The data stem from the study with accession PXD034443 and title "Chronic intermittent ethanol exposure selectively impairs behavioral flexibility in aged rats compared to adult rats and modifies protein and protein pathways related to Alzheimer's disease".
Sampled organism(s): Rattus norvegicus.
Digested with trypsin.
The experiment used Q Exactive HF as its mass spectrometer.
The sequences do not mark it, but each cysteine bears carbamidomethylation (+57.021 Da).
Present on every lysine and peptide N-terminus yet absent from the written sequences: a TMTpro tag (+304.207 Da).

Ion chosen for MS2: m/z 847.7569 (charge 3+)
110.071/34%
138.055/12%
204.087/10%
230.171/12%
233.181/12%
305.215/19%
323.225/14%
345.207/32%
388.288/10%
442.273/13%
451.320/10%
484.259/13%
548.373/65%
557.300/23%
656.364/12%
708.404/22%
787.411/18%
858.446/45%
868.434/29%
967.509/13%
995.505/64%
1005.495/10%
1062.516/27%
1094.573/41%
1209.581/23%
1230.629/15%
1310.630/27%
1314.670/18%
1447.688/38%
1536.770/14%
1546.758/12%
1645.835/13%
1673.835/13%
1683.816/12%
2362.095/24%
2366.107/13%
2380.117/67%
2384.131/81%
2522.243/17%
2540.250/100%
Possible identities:
- HDVMAHVHTFGHCCPK (very strong)
Modifications: only the fixed ones
Error: +0.2 ppm
Matched intensity: 59%
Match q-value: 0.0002
Protein match: Adenylosuccinate lyase (Adsl, A6HSY1)
Position in protein: 86-101
Species: Rattus norvegicus
Precursor neutral mass: 2540.249 Da
Order not fixed by the main ion series: none
Ions assigned:
immonium H 110.071
cleaved tag 305.215
b1 442.273
y1 451.320
y2 548.373
b2 557.300
b3 656.364
y3 708.404
b4 787.411
b5 858.446
y4 868.434
a6 967.509
b6 995.505
y5 1005.495
y6 1062.516
b7 1094.573
y7 1209.581
y8 1310.630
b9-H2O 1314.670
y9 1447.688
b11 1536.770
y10 1546.758
a12 1645.835
b12 1673.835
y11 1683.816